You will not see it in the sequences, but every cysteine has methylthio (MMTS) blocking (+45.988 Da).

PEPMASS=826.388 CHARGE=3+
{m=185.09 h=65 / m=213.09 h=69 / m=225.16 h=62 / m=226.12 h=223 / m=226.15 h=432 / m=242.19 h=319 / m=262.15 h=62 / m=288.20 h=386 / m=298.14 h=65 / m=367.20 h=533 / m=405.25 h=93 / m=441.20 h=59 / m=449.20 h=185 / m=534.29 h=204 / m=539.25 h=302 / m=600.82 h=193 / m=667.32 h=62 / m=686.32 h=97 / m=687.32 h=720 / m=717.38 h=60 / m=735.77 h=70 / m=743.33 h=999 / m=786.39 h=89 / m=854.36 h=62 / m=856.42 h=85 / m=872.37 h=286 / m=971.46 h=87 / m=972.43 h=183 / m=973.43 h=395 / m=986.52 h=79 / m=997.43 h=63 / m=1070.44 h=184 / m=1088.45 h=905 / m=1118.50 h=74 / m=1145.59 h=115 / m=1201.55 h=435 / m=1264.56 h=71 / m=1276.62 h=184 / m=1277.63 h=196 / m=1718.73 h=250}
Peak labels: 367.20 = y3+, 539.25 = y5+, 686.32 = y6+, 743.33 = y7+, 872.37 = y8+, 973.43 = y9+, 1088.45 = y10+, 1201.55 = y11+, 1718.73 = y16+, 972.43 = y18++, 1118.50 = y20++, 242.19 = b2+, 405.25 = b3+, 534.29 = b4+, 1145.59 = b10+, 1276.62 = b11+, 854.36 = y8-H2O+, 1070.44 = y10-H2O+, 225.16 = b2-NH3+, 185.09 = PD-CO internal, 213.09 = PD internal, 226.15 = PK internal, 1277.63 = b11+ iso1
Top candidate: LKYEPKPDSSMLDTEGFGDGYK
Estimated confidence: firm, 99%
Chemical formula: C110H165N25O38S
Calculated monoisotopic mass: 2476.1468 Da
Explained intensity: 72%
Bond coverage: 13 of 21
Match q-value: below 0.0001
Protein: Serine/threonine-protein kinase RIO2 (RIO2, P40160)
Protein's organism: Saccharomyces cerevisiae
Observed mass: 2476.142 Da
Residues the ladder does not order: L1-K2, P5-K6, P7-S10, G18-D19, G20-K22

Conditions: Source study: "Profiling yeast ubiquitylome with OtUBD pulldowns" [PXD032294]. The sample material stems from Saccharomyces cerevisiae. Protease: trypsin. Recorded on Q Exactive.